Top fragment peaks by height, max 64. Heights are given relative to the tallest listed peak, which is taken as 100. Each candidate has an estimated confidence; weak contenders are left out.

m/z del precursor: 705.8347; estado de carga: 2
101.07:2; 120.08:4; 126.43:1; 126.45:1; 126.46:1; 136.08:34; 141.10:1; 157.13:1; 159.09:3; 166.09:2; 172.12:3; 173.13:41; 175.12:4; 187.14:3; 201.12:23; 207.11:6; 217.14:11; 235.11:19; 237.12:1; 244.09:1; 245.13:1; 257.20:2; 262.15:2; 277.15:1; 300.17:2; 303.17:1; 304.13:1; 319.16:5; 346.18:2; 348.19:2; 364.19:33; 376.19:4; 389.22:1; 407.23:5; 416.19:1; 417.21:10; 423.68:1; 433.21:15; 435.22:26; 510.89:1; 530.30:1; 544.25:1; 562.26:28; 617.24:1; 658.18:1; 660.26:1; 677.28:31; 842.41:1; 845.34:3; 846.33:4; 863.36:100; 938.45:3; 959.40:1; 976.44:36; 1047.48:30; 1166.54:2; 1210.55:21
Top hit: SIYAIWDQ[+0.9840]GNSR
Certainty: very high, 99%
Formula: C62H91N17O21; Monoisotopic mass: 1409.6575 Da; Precursor error: -1.9 ppm; Explained intensity: 89%; Backbone bonds with an ion: 9 of 11; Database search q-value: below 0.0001; From protein: Peptidase A1 domain-containing protein (SMACR_07843, A0A8S8ZLD4); Residues: 428-439; Taxon: Sordaria macrospora
Peak labels: y1 = 175.12, y2 = 262.15, y4 = 433.21, y5 = 562.26, y6 = 677.28, y7 = 863.36, y8 = 976.44, y9 = 1047.48, y10 = 1210.55, b2 = 201.12, b3 = 364.19, b4 = 435.22, y2-NH3 = 245.13, y4-NH3 = 416.19, y5-H2O = 544.25, y6-NH3 = 660.26, y7-H2O = 845.34, y7-NH3 = 846.33, y7-NH3++ = 423.68, b3-H2O = 346.18, b4-H2O = 417.21, b5-H2O = 530.30, a2 = 173.13, a4 = 407.23, YA-CO internal = 207.11, YA internal = 235.11, IY internal = 277.15, IW internal = 300.17, IYA internal = 348.19, imm. Y = 136.08, imm. W = 159.09

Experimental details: This sample is of Sordaria macrospora origin. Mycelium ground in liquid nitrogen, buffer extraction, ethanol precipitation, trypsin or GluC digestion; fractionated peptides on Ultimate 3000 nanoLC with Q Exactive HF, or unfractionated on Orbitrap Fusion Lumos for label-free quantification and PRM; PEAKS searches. Experimental condition: strain: R19027 (wild type); genotype: wild type; genome: PRJNA391581; material: mycelium; time: 7 days; medium: BMM liquid medium; method: trypsin digestion, pH 8. For digestion, trypsin was used.